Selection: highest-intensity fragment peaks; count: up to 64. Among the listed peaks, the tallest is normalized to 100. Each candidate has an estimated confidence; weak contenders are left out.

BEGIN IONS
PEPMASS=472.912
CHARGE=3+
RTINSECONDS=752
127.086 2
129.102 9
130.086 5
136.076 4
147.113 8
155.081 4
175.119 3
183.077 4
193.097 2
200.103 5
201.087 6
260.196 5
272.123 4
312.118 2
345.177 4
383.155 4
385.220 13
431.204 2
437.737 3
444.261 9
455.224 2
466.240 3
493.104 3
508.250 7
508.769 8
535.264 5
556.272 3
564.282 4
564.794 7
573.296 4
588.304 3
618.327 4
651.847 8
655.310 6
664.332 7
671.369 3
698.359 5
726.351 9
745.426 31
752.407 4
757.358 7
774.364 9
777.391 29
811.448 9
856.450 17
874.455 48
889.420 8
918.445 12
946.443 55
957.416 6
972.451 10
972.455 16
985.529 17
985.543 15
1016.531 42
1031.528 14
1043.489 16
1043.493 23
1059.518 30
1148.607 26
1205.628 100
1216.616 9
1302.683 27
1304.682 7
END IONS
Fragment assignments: y1 147.113 | y2 260.196 | y6 671.369 | y9 985.543 | y10 1148.607 | y11 1205.628 | y12 1302.683 | y12(2+) 651.847 | b10 972.455 | y1-H2O 129.102 | y1-NH3 130.086 | immonium Y 136.076
Putative IDs:
  GGPGYSARPENALK | 99%
Share of listed intensity explained: 29% | Cleavages seen: 8 of 13 | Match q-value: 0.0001 | Protein: Eukaryotic translation initiation factor 3 subunit A (CHLRE_13g564250v5, A0A2K3CZ51) | Position in protein: 7-20 | Protein's organism: Chlamydomonas reinhardtii | Residues the ladder does not order: S6-R8, P9-E10, N11-A12

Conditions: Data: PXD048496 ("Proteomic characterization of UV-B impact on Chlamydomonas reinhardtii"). The sample was obtained from Chlamydomonas reinhardtii. Conditions of this sample: material: cells, membrane-enriched pellet; treatment: control (UV-B blocked); time: 16 h; medium: High Salt Medium. The protease used was trypsin. Data were collected on Q Exactive HF.